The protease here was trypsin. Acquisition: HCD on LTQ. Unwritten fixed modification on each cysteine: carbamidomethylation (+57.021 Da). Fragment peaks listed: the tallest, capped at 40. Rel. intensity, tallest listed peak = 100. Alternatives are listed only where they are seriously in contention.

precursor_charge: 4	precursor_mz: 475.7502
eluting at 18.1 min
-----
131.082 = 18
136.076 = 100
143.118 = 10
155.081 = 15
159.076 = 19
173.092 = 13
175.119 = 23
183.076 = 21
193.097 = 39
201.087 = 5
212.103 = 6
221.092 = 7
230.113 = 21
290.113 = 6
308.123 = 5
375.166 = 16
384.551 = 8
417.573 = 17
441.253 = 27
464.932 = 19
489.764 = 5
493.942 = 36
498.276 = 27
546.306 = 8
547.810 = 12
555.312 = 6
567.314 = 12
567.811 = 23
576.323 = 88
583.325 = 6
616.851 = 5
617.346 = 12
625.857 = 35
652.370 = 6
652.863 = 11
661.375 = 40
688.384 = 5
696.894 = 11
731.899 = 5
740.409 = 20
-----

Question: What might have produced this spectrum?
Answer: EAGYSAAVGVGQRPPRER, 99%

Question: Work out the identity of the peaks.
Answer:
m/z 175.119: y(1) +R
m/z 498.276: y(8)²⁺
m/z 547.810: y(9)²⁺ +V
m/z 576.323: y(10)²⁺ +G
m/z 384.551: y(10)³⁺
m/z 625.857: y(11)²⁺ +V
m/z 417.573: y(11)³⁺
m/z 661.375: y(12)²⁺ +A
m/z 441.253: y(12)³⁺
m/z 696.894: y(13)²⁺ +A
m/z 464.932: y(13)³⁺
m/z 740.409: y(14)²⁺ +S
m/z 493.942: y(14)³⁺
m/z 201.087: b(2) +EA
m/z 489.764: y(8)-NH3²⁺
m/z 567.811: y(10)-NH3²⁺
m/z 616.851: y(11)-H2O²⁺
m/z 617.346: y(11)-NH3²⁺
m/z 652.370: y(12)-H2O²⁺
m/z 652.863: y(12)-NH3²⁺
m/z 688.384: y(13)-NH3²⁺
m/z 731.899: y(14)-NH3²⁺
m/z 183.076: b(2)-H2O
m/z 173.092: a(2)
m/z 230.113: a(3)
m/z 131.082: int(SA-CO)
m/z 159.076: int(SA)
m/z 193.097: int(GY-CO)
m/z 221.092: int(GY)
m/z 290.113: int(GYS-H2O)
m/z 308.123: int(GYS)
m/z 136.076: imm Y

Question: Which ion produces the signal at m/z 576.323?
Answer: m/z: 576.323 | Ion: y(10)²⁺ | Description: the last 10 residues (GVGQRPPRER), charge 2+

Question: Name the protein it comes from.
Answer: IQ motif and SEC7 domain-containing protein 2 (Iqsec2, Q5DU25), residues 185 to 202.

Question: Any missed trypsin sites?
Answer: 1, C-terminal to R16.

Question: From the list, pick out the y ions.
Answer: y1, y8, y9, y10, y11, y12, y13 and y14.